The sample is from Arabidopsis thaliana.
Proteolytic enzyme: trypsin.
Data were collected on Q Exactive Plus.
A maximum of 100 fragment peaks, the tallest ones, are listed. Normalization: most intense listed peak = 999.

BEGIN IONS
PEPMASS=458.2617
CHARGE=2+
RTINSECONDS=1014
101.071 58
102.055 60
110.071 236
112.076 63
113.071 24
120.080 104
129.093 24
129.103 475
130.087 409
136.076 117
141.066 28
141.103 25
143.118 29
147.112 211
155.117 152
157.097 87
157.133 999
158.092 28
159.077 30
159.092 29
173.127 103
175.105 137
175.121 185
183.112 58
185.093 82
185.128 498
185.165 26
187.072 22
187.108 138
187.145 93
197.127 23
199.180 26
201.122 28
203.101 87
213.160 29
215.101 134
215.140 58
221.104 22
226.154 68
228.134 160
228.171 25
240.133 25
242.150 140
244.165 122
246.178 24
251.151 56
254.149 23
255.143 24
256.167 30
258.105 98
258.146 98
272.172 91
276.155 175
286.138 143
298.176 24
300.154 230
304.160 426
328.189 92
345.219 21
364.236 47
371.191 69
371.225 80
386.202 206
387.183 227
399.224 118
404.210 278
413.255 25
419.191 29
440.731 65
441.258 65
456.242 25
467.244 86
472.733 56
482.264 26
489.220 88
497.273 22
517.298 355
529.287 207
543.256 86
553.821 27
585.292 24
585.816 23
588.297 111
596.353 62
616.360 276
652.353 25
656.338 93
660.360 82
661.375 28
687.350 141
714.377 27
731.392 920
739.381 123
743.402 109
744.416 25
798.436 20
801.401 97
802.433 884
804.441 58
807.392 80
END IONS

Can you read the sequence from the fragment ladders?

A precursor at m/z 458.2617 with charge 2+ means a neutral mass of 914.509 Da.

y series (read from the C-terminus; start 19.018, water plus a proton):
y1 147.112: +128.094 = K
y2 276.155: +129.043 = E
y3 404.210: +128.055 = Q
y4 517.298: +113.088 = L/I
y5 616.360: +99.062 = V
y6 731.392: +115.032 = D
y7 802.433: +71.041 = A
From: last y ion; to: whole peptide (MH+); difference: 113.08 = L/I

Start at 1.007 (a proton) and follow the b series from the N-terminus:
b2 185.128: +184.121 = a gap, perhaps A + L/I
b3 300.154: +115.026 = D
b4 399.224: +99.070 = V

The peptide that matches is IADVIQEK, with a calculated mass of 914.507 Da. The mass differences alone cannot distinguish L from I.

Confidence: 99%
Peak assignments:
- 147.11: y1
- 276.16: y2
- 404.21: y3
- 517.30: y4
- 616.36: y5
- 731.39: y6
- 802.43: y7
- 185.13: b2
- 300.15: b3
- 399.22: b4
- 129.10: y1-H2O
- 130.09: y1-NH3
- 258.15: y2-H2O
- 386.20: y3-H2O
- 387.18: y3-NH3
- 714.38: y6-NH3
- 157.13: a2
- 159.08: internal AD-CO
- 185.17: internal VI-CO
- 187.07: internal AD
- 187.11: internal DV-CO
- 213.16: internal VI
- 215.10: internal DV
- 242.15: internal IQ
- 286.14: internal ADV
- 328.19: internal DVI
- 371.19: internal IQE
- 456.24: internal DVIQ
- 101.07: Imm-Q
- 102.06: Imm-E